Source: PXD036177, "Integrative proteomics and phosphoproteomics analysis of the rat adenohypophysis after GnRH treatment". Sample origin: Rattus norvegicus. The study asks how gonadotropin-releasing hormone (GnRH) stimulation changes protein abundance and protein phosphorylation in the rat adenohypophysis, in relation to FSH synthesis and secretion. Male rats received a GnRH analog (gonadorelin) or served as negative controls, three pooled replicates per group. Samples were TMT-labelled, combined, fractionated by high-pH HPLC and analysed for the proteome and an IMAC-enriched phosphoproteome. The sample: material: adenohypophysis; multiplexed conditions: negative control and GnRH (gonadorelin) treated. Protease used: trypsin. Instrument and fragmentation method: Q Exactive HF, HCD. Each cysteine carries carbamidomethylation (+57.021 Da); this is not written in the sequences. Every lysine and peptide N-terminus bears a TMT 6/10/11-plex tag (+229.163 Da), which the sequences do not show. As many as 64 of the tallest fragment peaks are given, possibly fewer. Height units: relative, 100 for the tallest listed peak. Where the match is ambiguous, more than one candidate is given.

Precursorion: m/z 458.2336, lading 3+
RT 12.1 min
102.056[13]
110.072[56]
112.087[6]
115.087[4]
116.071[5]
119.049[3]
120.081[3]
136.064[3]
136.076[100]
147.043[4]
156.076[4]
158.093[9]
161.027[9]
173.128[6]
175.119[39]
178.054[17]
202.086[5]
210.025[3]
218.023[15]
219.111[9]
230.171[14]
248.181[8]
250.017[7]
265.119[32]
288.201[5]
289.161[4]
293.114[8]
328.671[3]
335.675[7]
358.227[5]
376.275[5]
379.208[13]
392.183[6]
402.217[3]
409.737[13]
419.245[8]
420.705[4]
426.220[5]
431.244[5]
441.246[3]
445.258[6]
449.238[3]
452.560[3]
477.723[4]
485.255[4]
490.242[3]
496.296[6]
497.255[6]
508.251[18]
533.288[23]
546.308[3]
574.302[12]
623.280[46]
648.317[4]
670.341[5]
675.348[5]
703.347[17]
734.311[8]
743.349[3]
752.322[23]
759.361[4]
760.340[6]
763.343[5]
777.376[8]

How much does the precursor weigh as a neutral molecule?
1371.679 Da [(m/z − 1.00728) × 3].

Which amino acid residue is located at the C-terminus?
R = arginine.

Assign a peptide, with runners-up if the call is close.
{"QSEEHNMLR": "99%"}

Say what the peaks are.
102.06	immonium E
110.07	immonium H
112.09	immonium R-NH3
158.09	y1-NH3
175.12	y1
230.17	tag ion
288.20	y2
335.68	y5(2+)
358.23	b1
402.22	y3-NH3
419.25	y3
420.71	b5(2+)
445.26	b2
452.56	precursor-NH3(3+)
477.72	b6(2+)
533.29	y4
546.31	a3
574.30	b3
670.34	y5
675.35	a4
703.35	b4